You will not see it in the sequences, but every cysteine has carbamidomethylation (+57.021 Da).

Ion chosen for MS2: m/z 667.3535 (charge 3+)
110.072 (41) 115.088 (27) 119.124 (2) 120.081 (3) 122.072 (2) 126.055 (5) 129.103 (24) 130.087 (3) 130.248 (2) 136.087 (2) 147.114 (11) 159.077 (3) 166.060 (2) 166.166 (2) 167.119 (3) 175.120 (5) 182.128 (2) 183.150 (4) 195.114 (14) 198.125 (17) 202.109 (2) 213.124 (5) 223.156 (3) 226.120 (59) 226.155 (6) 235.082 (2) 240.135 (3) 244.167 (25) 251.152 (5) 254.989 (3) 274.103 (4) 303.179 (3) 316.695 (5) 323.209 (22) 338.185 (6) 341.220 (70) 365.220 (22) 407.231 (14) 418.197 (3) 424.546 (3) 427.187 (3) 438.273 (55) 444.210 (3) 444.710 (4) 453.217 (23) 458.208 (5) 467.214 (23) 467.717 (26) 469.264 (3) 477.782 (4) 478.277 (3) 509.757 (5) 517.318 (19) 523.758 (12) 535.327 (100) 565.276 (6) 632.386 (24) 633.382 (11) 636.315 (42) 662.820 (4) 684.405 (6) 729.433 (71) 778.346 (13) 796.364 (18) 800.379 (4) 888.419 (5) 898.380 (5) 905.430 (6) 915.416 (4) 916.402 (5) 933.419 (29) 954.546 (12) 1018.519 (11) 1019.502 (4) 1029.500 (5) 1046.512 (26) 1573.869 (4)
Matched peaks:
110.072: imm H
129.103: y1-H2O
130.087: y1-NH3
147.114: y1
159.077: b2
167.119: int(PP-CO)
195.114: int(PP)
198.125: int(PQ-CO)
223.156: int(LH-CO)
226.120: int(PQ)
226.155: y2-H2O
244.167: y2
251.152: int(LH)
274.103: b3
316.695: y6 2+
323.209: y3-H2O
338.185: int(HSL)
341.220: y3
365.220: y7 2+
438.273: y4
458.208: b9-H2O 2+
467.214: b9 2+
467.717: b9 2+ isotope
469.264: y9-NH3 2+
477.782: y9 2+
523.758: b10 2+
535.327: y5
632.386: y6
636.315: b12 2+
729.433: y7
778.346: b8-H2O
796.364: b8
905.430: a9
915.416: b9-H2O
916.402: b9-NH3
933.419: b9
954.546: y9
1046.512: b10
ID: ASDANHSLHLPQPPPPPPK
Match confidence: 0.99
PTMs: none; Theoretical neutral mass: 1999.0276 Da; Mass error: +5.6 ppm; Bond coverage: 12 of 18; Source protein: Zinc finger and BTB domain-containing protein 39 (ZBTB39, O15060); Position in protein: 190-208; Precursor neutral mass: 1999.039 Da; Order not shown by the fragments: A1-S2, A4-L8, P11-Q12

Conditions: The biological material was derived from Homo sapiens. Fragmentation was done with HCD.